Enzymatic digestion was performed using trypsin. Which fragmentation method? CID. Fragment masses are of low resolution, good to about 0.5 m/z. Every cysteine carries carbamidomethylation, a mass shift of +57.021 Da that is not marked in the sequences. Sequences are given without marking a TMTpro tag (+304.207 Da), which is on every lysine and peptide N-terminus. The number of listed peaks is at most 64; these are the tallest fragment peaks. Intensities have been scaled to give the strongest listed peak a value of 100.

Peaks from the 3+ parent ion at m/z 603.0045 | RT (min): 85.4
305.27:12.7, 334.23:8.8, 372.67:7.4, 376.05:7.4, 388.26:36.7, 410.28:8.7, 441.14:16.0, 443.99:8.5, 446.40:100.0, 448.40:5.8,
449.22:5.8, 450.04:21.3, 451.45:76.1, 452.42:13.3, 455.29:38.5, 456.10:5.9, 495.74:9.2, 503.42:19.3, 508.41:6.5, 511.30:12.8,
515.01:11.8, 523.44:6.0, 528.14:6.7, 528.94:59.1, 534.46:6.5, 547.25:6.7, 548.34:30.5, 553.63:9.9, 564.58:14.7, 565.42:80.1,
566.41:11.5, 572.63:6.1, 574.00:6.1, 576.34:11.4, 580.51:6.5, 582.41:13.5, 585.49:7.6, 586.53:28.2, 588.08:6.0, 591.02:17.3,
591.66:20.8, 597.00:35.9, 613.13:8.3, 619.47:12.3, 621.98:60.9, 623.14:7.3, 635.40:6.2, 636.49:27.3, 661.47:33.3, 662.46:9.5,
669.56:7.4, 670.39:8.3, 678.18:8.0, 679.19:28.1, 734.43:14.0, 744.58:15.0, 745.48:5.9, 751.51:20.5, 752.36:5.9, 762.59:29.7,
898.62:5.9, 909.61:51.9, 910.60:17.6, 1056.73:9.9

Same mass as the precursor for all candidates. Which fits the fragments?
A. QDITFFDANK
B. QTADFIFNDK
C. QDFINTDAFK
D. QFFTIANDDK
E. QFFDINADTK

A; QDITFFDANK. The matched b and y ions number 14 for A, 3 for B, 3 for C, 3 for D and 3 for E.

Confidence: secure, 99%
Fragment matches:
mz,ion
446.40,b5-H2O(2+)
450.04,y5(2+)
451.45,y1
452.42,y1 isotope
455.29,b5(2+)
523.44,y6(2+)
528.94,b6(2+)
548.34,b2
565.42,y2
566.41,y2 isotope
574.00,y7(2+)
586.53,b7(2+)
597.00,p-H2O(3+)
613.13,b8-H2O(2+)
619.47,y3-NH3
621.98,b8(2+)
636.49,y3
661.47,b3
662.46,b3 isotope
679.19,b9(2+) or y9-H2O(2+)
734.43,y4-NH3 or a4
744.58,b4-H2O
751.51,y4
752.36,y4 isotope
762.59,b4
898.62,y5
909.61,b5
910.60,b5 isotope
1056.73,b6